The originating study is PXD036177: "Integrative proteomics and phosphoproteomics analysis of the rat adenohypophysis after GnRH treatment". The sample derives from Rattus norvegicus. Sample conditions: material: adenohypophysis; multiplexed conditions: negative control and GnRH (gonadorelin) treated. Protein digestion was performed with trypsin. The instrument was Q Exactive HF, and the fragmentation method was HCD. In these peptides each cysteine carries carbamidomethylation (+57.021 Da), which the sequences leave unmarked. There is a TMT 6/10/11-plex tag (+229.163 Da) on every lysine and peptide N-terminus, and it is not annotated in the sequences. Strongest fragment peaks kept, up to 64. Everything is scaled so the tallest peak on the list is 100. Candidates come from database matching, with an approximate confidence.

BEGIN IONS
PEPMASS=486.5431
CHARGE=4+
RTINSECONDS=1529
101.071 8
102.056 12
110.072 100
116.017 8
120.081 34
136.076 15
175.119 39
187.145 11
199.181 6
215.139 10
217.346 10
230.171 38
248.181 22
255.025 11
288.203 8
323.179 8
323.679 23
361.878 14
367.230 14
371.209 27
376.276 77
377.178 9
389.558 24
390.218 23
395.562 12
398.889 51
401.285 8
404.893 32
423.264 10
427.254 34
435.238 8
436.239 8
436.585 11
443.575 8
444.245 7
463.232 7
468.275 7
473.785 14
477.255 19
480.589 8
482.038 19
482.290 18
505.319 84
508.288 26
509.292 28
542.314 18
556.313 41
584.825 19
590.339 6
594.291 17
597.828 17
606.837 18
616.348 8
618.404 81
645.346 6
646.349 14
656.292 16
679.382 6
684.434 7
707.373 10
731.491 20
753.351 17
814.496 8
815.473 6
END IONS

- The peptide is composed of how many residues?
  It contains 10 residues.

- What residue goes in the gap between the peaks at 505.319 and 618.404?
  The match is leucine or isoleucine (L/I): gap 113.085, residue mass 113.084.

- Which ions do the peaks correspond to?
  [(376.28, "y1"), (505.32, "y2"), (618.40, "y3"), (731.49, "y4"), (423.26, "b3++"), (556.31, "b5++"), (371.21, "b5+++"), (606.84, "b6++"), (404.89, "b6+++"), (597.83, "b6-H2O++"), (482.04, "prec-H2O++++"), (482.29, "prec-NH3++++"), (187.15, "int(TL-CO)"), (215.14, "int(TL)"), (102.06, "immonium E"), (110.07, "immonium H"), (230.17, "intact tag")]

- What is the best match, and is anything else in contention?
    KEEEHTLLEK 95%

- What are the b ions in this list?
  b3, b5 and b6.